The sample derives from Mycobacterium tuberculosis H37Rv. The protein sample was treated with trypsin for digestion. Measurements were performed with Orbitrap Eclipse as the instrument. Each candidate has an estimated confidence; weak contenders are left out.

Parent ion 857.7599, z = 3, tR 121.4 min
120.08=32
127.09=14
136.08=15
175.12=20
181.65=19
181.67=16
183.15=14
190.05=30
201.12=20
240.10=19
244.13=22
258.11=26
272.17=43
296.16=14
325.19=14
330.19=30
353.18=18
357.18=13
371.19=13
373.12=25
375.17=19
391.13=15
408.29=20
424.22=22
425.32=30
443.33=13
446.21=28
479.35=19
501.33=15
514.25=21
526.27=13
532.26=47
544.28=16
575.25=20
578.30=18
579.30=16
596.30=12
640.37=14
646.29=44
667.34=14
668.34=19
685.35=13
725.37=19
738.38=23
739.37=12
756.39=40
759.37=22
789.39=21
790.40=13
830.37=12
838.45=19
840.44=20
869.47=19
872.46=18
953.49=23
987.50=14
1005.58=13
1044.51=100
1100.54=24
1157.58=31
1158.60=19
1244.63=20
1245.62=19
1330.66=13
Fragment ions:
244.13	y(2) +D[Dehydrated]K
375.17	y(3) +M
446.21	y(4) +A
575.25	y(5) +E
646.29	y(6) +A
759.37	y(7) +I
872.46	y(8) +L
987.50	y(9) +D
1044.51	y(10) +G
1157.58	y(11) +I
579.30	y(11)++
1244.63	y(12) +S
258.11	b(2) +EQ
371.19	b(3) +I
685.35	b(7)
756.39	b(8) +A
869.47	b(9) +I
514.25	y(10)-NH3++
240.10	b(2)-H2O
353.18	b(3)-H2O
424.22	b(4)-H2O
596.30	b(6)-H2O
667.34	b(7)-H2O
668.34	b(7)-NH3
738.38	b(8)-H2O
739.37	b(8)-NH3
201.12	internal-IS
Best candidate: EQIAATAAISAGDQSIGDLIAEAMD[Dehydrated]K
Reliability: fairly confident, 90%
Close rivals: -
Modified residues: dehydration on D25 | Calculated mass: 2570.2534 Da | Matched intensity: 47% | Cleavages seen: 16 of 25 | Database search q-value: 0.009 | Species: Mycobacterium tuberculosis | Measured neutral mass: 2570.258 Da